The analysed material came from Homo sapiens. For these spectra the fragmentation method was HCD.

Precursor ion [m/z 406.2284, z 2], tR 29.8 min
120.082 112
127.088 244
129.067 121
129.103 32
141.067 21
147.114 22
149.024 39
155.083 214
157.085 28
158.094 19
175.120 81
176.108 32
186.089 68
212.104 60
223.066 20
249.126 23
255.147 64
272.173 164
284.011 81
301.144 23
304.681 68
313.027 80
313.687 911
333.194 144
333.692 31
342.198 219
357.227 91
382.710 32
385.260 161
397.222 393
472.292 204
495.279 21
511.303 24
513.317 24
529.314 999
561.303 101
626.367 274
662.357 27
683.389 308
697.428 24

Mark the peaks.
175.120 (y1+) | 272.173 (y2+) | 385.260 (y3+) | 472.292 (y4+) | 529.314 (y5+) | 626.367 (y6+) | 313.687 (y6++) | 683.389 (y7+) | 342.198 (y7++) | 129.067 (b2+) | 186.089 (b3+) | 255.147 (y2-NH3+) | 511.303 (y5-H2O+) | 304.681 (y6-H2O++) | 333.194 (y7-H2O++) | 158.094 (a3+) | 397.222 (prec-H2O++) | 127.088 (int(GP-CO)) | 155.083 (int(GP)) | 212.104 (int(GPG))

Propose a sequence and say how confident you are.
1. GAGPGSLPR, 99%